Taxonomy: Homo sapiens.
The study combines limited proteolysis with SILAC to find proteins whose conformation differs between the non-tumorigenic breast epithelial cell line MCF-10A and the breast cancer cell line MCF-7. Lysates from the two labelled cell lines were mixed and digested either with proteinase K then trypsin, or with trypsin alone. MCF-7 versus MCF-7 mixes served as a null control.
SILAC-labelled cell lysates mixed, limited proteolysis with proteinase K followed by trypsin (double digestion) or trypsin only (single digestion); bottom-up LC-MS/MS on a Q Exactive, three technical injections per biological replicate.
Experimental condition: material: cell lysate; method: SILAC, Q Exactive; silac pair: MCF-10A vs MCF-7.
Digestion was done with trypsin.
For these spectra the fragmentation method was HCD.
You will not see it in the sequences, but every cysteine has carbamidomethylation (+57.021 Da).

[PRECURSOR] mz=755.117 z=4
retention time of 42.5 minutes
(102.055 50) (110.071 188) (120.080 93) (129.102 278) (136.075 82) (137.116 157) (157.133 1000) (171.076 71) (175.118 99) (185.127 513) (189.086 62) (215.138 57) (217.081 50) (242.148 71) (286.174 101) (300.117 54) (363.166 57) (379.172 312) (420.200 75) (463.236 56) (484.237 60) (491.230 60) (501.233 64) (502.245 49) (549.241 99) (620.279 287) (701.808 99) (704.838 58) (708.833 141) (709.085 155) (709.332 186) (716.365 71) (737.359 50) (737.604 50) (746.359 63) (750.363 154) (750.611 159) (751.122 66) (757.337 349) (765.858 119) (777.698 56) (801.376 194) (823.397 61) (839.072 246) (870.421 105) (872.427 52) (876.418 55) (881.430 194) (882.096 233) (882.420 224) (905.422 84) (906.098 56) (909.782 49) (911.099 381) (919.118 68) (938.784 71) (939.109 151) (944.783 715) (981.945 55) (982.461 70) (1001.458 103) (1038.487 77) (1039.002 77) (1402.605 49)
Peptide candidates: {"ALTSELANARDESKKTANDMIHAENMR with an M+1 precursor": 0.85, "another sequence or form": 0.15}
Mods: none
Chemical formula: C122H206N40O45S2
Theoretical neutral mass: 3015.4502 Da
Cleavages seen: 14 of 26
Taxon: Homo sapiens
Measured neutral mass: 3016.439 Da (M+1 peak)
Ions assigned: y1 175.118, y3 420.200, y4 549.241, y5 620.279, y6 757.337, y6++ 379.172, y7 870.421, y8 1001.458, y8++ 501.233, y12 1402.605, y12++ 701.808, y13++ 765.858, y20+++ 777.698, y21+++ 801.376, y22+++ 839.072, y24+++ 911.099, y25+++ 944.783, y25++++ 708.833, b2 185.127, b3 286.174, b5 502.245, b5-H2O 484.237, a2 157.133, parent-H2O++++ 750.363, parent-NH3++++ 750.611, TS-H2O internal 171.076, TS internal 189.086, LT internal 215.138, SE internal 217.081, imm(E) 102.055, imm(H) 110.071, y25++++ isotope 709.085, y25++++ 2nd isotope 709.332